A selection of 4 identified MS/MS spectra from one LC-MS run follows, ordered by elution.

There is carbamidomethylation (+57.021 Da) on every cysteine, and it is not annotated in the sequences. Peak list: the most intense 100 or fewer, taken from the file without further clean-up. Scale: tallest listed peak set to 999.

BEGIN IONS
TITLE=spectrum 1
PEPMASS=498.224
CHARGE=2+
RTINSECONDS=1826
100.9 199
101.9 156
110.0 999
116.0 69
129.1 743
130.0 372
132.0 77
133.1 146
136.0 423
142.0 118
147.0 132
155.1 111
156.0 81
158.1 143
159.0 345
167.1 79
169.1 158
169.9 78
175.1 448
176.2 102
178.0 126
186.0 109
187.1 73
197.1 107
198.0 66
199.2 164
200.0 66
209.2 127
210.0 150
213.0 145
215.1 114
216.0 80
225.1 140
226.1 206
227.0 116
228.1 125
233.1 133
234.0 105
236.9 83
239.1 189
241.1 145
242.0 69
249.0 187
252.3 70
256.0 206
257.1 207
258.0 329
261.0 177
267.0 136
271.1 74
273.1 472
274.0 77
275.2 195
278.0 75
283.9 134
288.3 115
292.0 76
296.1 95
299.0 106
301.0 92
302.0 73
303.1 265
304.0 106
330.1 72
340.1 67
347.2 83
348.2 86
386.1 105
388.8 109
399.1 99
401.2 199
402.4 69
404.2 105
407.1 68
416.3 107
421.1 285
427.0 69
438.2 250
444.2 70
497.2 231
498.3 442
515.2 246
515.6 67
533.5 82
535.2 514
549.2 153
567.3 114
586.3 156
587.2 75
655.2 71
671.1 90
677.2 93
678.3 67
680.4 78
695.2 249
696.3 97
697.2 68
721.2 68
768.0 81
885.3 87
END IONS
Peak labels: y1 +K at 147.0, y2 +Q at 275.2, y3 +Y at 438.2, y4 +P at 535.2, y5 +C at 695.2, b2 +NW at 301.0, b5 +CPY at 721.2, y1-18 at 129.1, y2-18 at 257.1, y3-17 at 421.1, b3-17 at 444.2, a2 at 273.1, imm Y at 136.0, imm W at 159.0, y5 isotope at 696.3
Rank 1: NWCPYQK
Confidence: 0.99
Mods: only the fixed ones
Bonds covered: 5 of 6

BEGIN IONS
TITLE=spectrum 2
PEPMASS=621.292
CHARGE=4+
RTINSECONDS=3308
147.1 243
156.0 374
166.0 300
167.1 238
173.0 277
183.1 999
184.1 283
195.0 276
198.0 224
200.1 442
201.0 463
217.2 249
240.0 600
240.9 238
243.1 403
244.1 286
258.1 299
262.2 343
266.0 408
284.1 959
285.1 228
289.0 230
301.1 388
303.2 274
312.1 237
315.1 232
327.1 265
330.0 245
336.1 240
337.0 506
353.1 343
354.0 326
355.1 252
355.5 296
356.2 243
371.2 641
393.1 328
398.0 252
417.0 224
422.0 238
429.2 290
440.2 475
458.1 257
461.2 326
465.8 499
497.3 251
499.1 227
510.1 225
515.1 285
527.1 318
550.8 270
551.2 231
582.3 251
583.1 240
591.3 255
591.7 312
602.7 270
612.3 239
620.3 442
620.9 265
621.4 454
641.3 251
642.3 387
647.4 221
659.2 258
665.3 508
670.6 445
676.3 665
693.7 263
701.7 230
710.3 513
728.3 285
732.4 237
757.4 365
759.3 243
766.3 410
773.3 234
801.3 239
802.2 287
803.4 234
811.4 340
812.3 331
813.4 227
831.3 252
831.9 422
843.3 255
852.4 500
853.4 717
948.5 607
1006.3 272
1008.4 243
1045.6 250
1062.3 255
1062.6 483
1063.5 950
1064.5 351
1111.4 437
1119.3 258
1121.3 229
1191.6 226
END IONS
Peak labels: y1 +K at 147.1, y2 +H at 284.1, y6 at 710.3, y7 +T at 811.4, y8 +H at 948.5, y9 +Y at 1111.4, y10(2+) +A at 591.7, b2 +QE at 258.1, b3 +L at 371.2, b4 +S at 458.1, b6 +SN at 659.2, b2-18 at 240.0, b3-18 at 353.1, b4-18 at 440.2, b5-18 at 527.1, b7-18 at 801.3
Rank 1: QELSSNCFNYGAYHTLEAIHK
Confidence: 0.99
Mods: only the fixed ones
Bonds covered: 11 of 20

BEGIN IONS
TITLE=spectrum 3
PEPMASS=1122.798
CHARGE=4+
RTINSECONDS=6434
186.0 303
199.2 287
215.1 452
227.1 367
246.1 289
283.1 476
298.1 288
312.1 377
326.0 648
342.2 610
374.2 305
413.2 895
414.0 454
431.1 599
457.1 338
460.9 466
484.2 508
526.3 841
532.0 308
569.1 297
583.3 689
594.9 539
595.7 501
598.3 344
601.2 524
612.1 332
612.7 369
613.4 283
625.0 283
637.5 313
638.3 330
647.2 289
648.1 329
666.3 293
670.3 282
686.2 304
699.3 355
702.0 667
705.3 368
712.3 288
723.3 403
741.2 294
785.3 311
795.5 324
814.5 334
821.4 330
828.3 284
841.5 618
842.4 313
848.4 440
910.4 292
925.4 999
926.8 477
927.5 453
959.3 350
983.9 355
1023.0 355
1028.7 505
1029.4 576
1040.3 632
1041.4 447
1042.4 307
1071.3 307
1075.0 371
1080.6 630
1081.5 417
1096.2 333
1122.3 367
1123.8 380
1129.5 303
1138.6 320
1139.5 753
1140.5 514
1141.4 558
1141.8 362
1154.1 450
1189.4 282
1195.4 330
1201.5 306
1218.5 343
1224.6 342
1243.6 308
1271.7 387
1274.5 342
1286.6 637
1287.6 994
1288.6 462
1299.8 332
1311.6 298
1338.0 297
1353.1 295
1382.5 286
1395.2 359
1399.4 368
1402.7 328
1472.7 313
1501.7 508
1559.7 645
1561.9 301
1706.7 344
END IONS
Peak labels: y2 +AR at 246.1, y4 +HT at 484.2, y5 +V at 583.3, y6 +E at 712.3, y8 +NV at 925.4, y9 +D at 1040.3, y10 +V at 1139.5, y11 +F at 1286.6, y12 +W at 1472.7, y13 +S at 1559.7, y14 +F at 1706.7, y20(2+) at 1195.4, y23(2+) +VGQ at 1338.0, y24(2+) +D at 1395.2, b4 at 431.1, b9(2+) at 457.1, b11 +EV at 1141.4, b13 +TC at 1402.7, b14 +V at 1501.7, b3-18 at 312.1, b7-18 at 670.3, b26-18(2+) at 1382.5, y9 isotope at 1041.4, y10 isotope at 1140.5
Rank 1: DTLTISGKPEVTCVVVDVGQDDPEVQFSWFVDNVEVHTAR
Confidence: 0.99
Mods: only the fixed ones
Bonds covered: 19 of 39

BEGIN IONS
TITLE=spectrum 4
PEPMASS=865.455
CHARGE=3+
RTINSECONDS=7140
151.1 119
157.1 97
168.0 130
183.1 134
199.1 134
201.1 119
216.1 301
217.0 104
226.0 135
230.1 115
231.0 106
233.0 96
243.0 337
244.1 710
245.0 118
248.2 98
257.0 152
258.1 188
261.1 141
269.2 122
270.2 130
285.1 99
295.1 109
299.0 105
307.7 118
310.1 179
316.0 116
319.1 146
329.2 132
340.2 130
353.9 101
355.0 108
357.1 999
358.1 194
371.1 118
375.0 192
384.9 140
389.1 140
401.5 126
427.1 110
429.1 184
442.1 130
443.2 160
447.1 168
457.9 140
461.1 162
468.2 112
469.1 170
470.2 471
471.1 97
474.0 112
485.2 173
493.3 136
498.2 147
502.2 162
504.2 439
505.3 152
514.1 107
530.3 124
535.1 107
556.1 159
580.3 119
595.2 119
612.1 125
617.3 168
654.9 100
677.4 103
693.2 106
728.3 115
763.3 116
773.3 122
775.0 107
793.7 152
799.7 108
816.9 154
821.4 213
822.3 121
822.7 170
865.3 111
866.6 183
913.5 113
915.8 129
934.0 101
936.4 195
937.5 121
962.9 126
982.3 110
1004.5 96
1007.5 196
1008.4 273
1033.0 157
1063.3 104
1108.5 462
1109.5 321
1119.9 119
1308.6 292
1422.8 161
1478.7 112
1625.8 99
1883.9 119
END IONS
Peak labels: y2 +YK at 310.1, y3 +H at 447.1, y4 +G at 504.2, y5 +I at 617.3, y7 +GF at 821.4, y8 +D at 936.4, y9 +A at 1007.5, y10 +T at 1108.5, y12 +SL at 1308.6, y12(2+) at 654.9, y17 at 1883.9, y19(2+) +IQ at 1063.3, y20(2+) +L at 1119.9, b2 +NE at 244.1, b3 +L at 357.1, b4 +L at 470.2, b17(2+) at 915.8, a2 at 216.1, a3 at 329.2, b3 isotope at 358.1, b4 isotope at 471.1, y4 isotope at 505.3, y7 isotope at 822.3, y8 isotope at 937.5, y10 isotope at 1109.5
Rank 1: NELLIQFLSDLSLTADGFIGHYK
Confidence: 0.99
Mods: none
Bonds covered: 14 of 22

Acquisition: The peptides result from digestion with trypsin. Precursors were fragmented using HCD. The fragment scans are low resolution (about ±0.5 m/z).